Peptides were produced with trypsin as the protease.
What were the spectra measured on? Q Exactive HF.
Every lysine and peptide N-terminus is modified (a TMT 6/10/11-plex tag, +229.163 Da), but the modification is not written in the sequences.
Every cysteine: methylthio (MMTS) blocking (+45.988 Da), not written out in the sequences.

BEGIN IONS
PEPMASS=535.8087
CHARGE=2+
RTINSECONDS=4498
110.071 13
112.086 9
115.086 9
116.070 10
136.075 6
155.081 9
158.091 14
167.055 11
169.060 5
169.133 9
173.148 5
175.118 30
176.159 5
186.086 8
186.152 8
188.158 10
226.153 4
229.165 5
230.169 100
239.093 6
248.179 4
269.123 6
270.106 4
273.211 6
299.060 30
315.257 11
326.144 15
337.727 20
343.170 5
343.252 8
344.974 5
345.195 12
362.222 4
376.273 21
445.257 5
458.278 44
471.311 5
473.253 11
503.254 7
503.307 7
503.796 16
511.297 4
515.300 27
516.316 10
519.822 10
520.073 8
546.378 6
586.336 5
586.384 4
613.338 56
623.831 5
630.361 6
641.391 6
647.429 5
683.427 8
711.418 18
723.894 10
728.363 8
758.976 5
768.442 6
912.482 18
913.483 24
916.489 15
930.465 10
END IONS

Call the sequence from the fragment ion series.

The neutral mass calculated from the precursor m/z 535.8087 and charge 2+ is 1069.603 Da.

Here is the y series, read from the C-terminus and starting from water plus a proton (19.018):
y1 175.118: +156.100 = R
y(n) 613.338: +438.220 = a stretch that the mass alone does not identify
y(n) 728.363: +115.025 = D
Final y -> MH+: 342.25 = L/I with the terminal +229.16

From the N-terminus, the b series, with one proton (1.007) as its origin:
b1 343.252: +342.245 = L/I with the terminal +229.16
b2 458.278: +115.026 = D
b3 515.300: +57.022 = G
b5 711.418: +196.118 = a gap that fits P + V (order open)
b6 768.442: +57.024 = G
MH+ minus water minus the last b ion: 284.16 = a gap that fits Q + R (order open)

The complement of y 175.118 lies 128.06 from b 768.442: Q

These singly charged ions give only part of the sequence: LDG{196.118}GQR. Leu and Ile weigh the same, so both are written L.

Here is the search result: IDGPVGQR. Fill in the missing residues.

- PV: calculated 196.121, observed 196.118
Whole peptide: calculated 1069.608 Da, measured 1069.603.

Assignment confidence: 99%
Peak identities: 112.09 [R-NH3 immonium] | 158.09 [y1-NH3] | 175.12 [y1] | 230.17 [cleaved tag] | 270.11 [internal DGP] | 315.26 [a1] | 343.17 [y3-NH3] | 343.25 [b1] | 458.28 [b2] | 515.30 [b3] | 613.34 [y6] | 683.43 [a5] | 711.42 [b5] | 728.36 [y7] | 768.44 [b6]